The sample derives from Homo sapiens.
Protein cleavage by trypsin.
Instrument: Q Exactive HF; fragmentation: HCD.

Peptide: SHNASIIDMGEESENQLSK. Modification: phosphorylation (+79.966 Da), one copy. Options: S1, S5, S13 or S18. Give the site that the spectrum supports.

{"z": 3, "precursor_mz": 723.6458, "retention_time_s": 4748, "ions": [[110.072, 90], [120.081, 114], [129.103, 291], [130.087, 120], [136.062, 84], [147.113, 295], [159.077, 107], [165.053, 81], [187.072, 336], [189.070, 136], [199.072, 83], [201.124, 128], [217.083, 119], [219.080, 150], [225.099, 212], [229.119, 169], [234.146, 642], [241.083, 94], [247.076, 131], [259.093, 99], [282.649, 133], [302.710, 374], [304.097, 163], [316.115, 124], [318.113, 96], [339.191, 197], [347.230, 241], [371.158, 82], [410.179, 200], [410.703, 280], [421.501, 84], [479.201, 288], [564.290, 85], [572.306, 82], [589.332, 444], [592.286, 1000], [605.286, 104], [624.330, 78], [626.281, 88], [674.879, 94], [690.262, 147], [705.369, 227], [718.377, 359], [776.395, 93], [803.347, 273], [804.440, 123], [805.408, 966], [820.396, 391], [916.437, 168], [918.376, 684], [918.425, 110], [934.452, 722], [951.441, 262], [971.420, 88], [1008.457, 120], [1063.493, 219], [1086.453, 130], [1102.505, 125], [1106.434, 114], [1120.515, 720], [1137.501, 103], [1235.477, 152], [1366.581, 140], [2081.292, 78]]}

Judged by b2 at 225.099 and b4 at 410.179, the fit is to S5 and not to S1. The evidence from y7 at 805.408, y8 at 934.452 and y10 at 1120.515 fits S5 and not S13. The site that agrees with y7 at 805.408, y8 at 934.452 and y10 at 1120.515 is S5 and not S18. The peptide is SHNAS[Phospho]IIDMGEESENQLSK, with the modification on S5.

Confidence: near certain, 99%
Ions assigned: 147.113 [y1], 234.146 [y2], 347.230 [y3], 589.332 [y5], 718.377 [y6], 805.408 [y7], 934.452 [y8], 1063.493 [y9], 1120.515 [y10], 626.281 [y11²⁺], 1366.581 [y12], 225.099 [b2], 410.179 [b4], 690.262 [b6], 803.347 [b7], 918.376 [b8], 1106.434 [b10], 1235.477 [b11], 129.103 [y1-H2O], 130.087 [y1-NH3], 572.306 [y5-NH3], 916.437 [y8-H2O], 1102.505 [y10-H2O], 479.201 [b5-H3PO4], 592.286 [b6-H3PO4], 705.369 [b7-H3PO4], 820.396 [b8-H3PO4], 410.703 [b8-H3PO4²⁺], 951.441 [b9-H3PO4], 1008.457 [b10-H3PO4], 1137.501 [b11-H3PO4], 159.077 [internal GE-CO], 187.072 [internal GE], 189.070 [internal MG], 199.072 [internal ES-H2O], 201.124 [internal LS], 217.083 [internal ES], 219.080 [internal DM-CO], 229.119 [internal ID], 241.083 [internal EE-H2O], 247.076 [internal DM], 259.093 [internal EE], 304.097 [internal DMG], 316.115 [internal GEE], 318.113 [internal MGE], 110.072 [imm H]